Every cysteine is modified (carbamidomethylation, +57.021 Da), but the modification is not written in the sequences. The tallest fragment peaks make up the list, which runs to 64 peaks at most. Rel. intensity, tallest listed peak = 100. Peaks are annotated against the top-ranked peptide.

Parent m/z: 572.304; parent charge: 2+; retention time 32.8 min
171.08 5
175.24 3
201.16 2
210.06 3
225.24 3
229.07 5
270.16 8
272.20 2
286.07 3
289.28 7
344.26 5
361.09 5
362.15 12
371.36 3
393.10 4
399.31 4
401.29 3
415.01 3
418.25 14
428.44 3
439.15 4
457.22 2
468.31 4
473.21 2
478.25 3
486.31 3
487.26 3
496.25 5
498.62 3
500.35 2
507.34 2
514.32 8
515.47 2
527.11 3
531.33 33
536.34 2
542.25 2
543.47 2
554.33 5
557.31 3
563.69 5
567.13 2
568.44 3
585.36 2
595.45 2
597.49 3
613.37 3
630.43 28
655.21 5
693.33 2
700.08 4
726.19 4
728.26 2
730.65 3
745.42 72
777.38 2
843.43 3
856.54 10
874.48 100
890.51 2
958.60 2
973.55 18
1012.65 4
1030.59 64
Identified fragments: [(175.24, "y_1"), (289.28, "y_2"), (418.25, "y_3"), (531.33, "y_4"), (630.43, "y_5"), (745.42, "y_6"), (874.48, "y_7"), (973.55, "y_8"), (1030.59, "y_9"), (171.08, "b_2"), (270.16, "b_3"), (399.31, "b_4"), (272.20, "y_2-NH3"), (401.29, "y_3-NH3"), (856.54, "y_7-H2O"), (1012.65, "y_9-H2O"), (496.25, "b_5-H2O"), (595.45, "b_6-H2O"), (371.36, "a_4"), (486.31, "a_5"), (585.36, "a_6")]
Candidate sequences: {"LGVEDVLENR": "99%"}
Mods: none; Share of listed intensity explained: 73%; Backbone bonds with an ion: 9 of 9; Neutral mass: 1142.593 Da; Order not shown by the fragments: none

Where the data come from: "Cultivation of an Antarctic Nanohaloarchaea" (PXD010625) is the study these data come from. Sample details: run type: fraction series; organism: Candidatus Nanohaloarchaeum antarcticus with Halorubrum lacusprofundi (enrichment co-culture); material: cells (whole cell protein extract); extract: SDS-PAGE gel slice, in-gel trypsin digest; fraction: gel slice 175-315 kDa. Digestion protease: trypsin. Instrument | Orbitrap Fusion Lumos. Fragment tolerance: 0.5 m/z.